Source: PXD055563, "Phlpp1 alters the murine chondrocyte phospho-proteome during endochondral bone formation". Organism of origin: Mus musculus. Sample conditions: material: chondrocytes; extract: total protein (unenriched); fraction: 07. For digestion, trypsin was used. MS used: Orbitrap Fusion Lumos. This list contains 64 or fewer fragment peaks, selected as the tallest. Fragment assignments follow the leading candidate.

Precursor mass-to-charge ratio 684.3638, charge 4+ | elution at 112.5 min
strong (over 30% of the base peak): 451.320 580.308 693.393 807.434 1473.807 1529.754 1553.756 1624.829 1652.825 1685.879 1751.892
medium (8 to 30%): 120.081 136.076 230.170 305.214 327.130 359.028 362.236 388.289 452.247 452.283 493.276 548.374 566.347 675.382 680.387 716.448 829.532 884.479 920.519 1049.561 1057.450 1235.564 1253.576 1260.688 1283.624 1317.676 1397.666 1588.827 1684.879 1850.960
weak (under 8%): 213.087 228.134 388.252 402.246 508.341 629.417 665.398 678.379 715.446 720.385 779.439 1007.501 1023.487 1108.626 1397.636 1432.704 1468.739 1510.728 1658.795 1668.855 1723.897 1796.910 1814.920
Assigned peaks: 451.320: y1, 566.347: y2, 680.387: y3, 884.479: y5, 1588.827: y12, 1685.879: y13, 1814.920: y14, 362.236: b1, 493.276: b2, 580.308: b3, 693.393: b4, 807.434: b5, 920.519: b6, 1049.561: b7, 1283.624: b9, 1397.666: b10, 1553.756: b12, 1652.825: b13, 1751.892: b14, 1850.960: b15, 720.385: y4-NH3, 1668.855: y13-NH3, 1796.910: y14-H2O, 675.382: b4-H2O, 665.398: a4, 779.439: a5, 1624.829: a13, 1723.897: a14, 228.134: internal LN, 120.081: imm(F), 305.214: intact tag
Ranking:
  (tmtpro)-GMSLNLEPDNVGVVVFGNDK(tmtpro) with a sodium ion in place of a proton (+21.982 Da); the site is not settled: 0.90
Precursor neutral mass: 2733.426 Da